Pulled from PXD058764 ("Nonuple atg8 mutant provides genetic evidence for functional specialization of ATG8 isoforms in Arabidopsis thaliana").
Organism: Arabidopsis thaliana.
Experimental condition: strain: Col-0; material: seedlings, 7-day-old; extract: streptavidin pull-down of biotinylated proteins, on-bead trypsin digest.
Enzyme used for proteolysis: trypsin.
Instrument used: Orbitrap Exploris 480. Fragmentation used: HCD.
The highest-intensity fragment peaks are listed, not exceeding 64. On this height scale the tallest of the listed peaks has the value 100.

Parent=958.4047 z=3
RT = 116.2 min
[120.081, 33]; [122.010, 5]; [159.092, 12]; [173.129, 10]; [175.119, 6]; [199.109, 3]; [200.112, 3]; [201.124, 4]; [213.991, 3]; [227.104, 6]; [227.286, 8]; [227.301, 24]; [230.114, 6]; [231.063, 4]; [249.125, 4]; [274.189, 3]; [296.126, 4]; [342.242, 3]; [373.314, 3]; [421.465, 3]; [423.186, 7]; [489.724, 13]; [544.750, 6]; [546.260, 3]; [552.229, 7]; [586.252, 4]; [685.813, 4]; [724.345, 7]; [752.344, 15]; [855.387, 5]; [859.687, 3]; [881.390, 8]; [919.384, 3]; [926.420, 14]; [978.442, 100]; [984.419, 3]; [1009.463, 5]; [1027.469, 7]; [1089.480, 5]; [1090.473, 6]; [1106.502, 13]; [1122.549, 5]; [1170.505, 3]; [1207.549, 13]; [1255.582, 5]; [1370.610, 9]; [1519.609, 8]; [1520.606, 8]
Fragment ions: y(1)+ = 175.119, y(2)+ = 274.189, y(3)+ = 423.186, y(4)+ = 552.229, y(6)+ = 752.344, y(7)+ = 881.390, y(8)+ = 978.442, y(8)++ = 489.724, y(9)+ = 1106.502, y(10)+ = 1207.549, b(2)+ = 201.124, b(6)+ = 724.345, b(7)+ = 855.387, b(8)+ = 926.420, b(9)+ = 1027.469, b(11)+ = 1255.582, b(12)+ = 1370.610, b(12)++ = 685.813, b(13)+ = 1519.609, y(9)-NH3+ = 1089.480, y(9)-H2O++ = 544.750, b(9)-H2O+ = 1009.463, b(10)-H2O+ = 1122.549, a(2)+ = 173.129, int PE-CO = 199.109, int PE = 227.104, int TQ = 230.114, int DD = 231.063, int FT = 249.125, Imm-F = 120.081, Imm-W = 159.092, b(13)+ M+1 = 1520.606
Candidates, best first:
1. SLWAEHMATLDDC(mmts)FTQPESIEC(mmts)VR | high
Monoisotopic mass: 2872.1999 Da; Precursor error: -2.6 ppm; Explained intensity: 81%; Bonds covered: 17 of 23; Peptide ends: one end was not made by the enzyme